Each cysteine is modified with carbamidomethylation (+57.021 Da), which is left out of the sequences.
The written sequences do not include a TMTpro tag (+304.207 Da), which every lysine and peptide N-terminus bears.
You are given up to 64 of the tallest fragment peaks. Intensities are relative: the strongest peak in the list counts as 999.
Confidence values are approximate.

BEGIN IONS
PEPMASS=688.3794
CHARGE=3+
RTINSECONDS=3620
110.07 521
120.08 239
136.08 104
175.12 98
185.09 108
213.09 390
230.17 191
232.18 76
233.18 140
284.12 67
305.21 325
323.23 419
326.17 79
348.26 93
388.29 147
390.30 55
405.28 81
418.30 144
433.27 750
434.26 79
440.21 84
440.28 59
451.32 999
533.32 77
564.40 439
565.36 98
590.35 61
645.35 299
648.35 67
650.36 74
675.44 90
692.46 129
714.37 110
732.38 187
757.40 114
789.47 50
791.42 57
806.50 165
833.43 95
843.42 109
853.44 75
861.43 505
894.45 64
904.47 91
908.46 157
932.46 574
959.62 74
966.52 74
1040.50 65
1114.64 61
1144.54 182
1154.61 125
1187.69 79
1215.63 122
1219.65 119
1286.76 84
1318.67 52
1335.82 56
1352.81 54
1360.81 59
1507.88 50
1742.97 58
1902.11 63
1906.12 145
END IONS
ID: QPDSEAPDLNQLK
Confidence in the match: 0.99
PTMs: only the fixed ones; Formula: C77[13C]14H149N19[15N]4O30; Theoretical neutral mass: 2062.1192 Da; Precursor mass error: -1.4 ppm; Species: Rattus norvegicus; Residues the ladder does not order: P2-D3, P7-D8
Fragment matches: 451.32 -> y1, 564.40 -> y2, 692.46 -> y3, 806.50 -> y4, 433.27 -> b1, 645.35 -> b3, 732.38 -> b4, 861.43 -> b5, 932.46 -> b6, 1144.54 -> b8, 675.44 -> y3-NH3, 789.47 -> y4-NH3, 1114.64 -> y7-NH3, 714.37 -> b4-H2O, 843.42 -> b5-H2O, 405.28 -> a1, 833.43 -> a5, 904.47 -> a6, 185.09 -> PD-CO internal, 213.09 -> PD internal, 284.12 -> APD internal, 326.17 -> PDL internal, 440.21 -> PDLN internal, 305.21 -> cleaved tag

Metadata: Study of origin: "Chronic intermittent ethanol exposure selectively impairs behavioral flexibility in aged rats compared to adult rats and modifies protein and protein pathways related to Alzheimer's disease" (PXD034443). The sample originates from Rattus norvegicus. Sample conditions: material: hippocampus; time: aged (70 weeks old at start); tmt mix: ethanol gavage and water gavage rats; fraction: 18. Enzyme used for proteolysis: trypsin. MS used: Q Exactive HF.